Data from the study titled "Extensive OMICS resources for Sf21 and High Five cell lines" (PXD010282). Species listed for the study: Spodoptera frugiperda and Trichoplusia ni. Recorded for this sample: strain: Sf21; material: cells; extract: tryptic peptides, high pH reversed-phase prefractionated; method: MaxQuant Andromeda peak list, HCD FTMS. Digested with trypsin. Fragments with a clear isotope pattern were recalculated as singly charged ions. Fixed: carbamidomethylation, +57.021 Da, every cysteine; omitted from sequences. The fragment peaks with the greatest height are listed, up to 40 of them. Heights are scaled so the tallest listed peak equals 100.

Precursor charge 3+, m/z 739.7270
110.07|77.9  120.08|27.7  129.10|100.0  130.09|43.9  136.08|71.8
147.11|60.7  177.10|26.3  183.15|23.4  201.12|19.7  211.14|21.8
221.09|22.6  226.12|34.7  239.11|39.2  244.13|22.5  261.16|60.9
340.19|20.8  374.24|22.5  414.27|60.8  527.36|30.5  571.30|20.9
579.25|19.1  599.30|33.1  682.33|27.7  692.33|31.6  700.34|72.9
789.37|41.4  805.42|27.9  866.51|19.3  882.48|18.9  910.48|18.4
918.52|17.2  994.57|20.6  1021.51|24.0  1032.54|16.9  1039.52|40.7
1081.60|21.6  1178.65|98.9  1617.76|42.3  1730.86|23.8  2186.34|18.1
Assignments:
110.07,imm. H
129.10,y1-H2O
130.09,y1-NH3
136.08,imm. Y
147.11,y1
183.15,internal PL-CO
211.14,internal PL
221.09,b2
239.11,internal HT
244.13,y2-NH3
261.16,y2
340.19,internal PLE
374.24,y3
571.30,a5
579.25,internal PSAGHE
599.30,b5
682.33,b6-H2O
700.34,b6
866.51,y7
882.48,a8
910.48,b8
994.57,y9
1021.51,b9-H2O
1039.52,b9
1081.60,y10
1178.65,y11
1617.76,b15
1730.86,b16
Putative peptide: YGLQHTPLEPSAGHELLLNK (confident)
Precursor mass error: +0.1 ppm | Intensity explained: 76% | Bond coverage: 13 of 19 | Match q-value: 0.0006 | Residues whose order the peaks leave open: Y1-G2, L3-H5, P7-L8, A12-G13, H14-E15